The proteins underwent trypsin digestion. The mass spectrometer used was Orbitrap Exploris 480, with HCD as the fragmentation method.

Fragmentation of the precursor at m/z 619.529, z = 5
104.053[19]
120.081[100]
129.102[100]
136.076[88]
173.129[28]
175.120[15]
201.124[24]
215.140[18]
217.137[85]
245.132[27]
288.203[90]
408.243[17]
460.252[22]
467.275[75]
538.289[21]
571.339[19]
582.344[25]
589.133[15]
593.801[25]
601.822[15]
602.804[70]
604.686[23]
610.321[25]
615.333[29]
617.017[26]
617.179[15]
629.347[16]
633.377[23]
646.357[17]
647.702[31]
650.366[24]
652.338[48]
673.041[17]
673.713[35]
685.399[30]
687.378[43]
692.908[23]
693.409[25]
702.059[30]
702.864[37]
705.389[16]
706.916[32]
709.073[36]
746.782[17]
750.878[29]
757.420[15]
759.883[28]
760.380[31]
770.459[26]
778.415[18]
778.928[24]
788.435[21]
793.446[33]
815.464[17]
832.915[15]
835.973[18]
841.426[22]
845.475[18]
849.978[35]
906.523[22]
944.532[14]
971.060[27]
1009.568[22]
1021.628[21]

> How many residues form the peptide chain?
The peptide is 28 residues long.

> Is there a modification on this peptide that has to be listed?
Nope.

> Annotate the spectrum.
- y1, 175.120
- y2, 288.203
- y4, 460.252
- y7, 687.378
- y8, 815.464
- y8^2, 408.243
- y9, 944.532
- y10^2, 538.289
- y11^2, 602.804
- y12^2, 652.338
- y13^2, 702.864
- y14^2, 759.883
- y15^2, 841.426
- b2, 245.132
- b5, 571.339
- b12^2, 633.377
- b13^2, 706.916
- b14^2, 788.435
- b15^2, 845.475
- b20^3, 760.380
- y11-H2O^2, 593.801
- y14-H2O^2, 750.878
- y15-NH3^2, 832.915
- a2, 217.137
- TV-CO internal, 173.129
- TV internal, 201.124
- imm M, 104.053
- imm F, 120.081
- imm Y, 136.076

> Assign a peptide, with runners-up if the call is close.
MIGLRPKDIAGLFYNTVEMEKGAVGDIR
ID confidence: 99%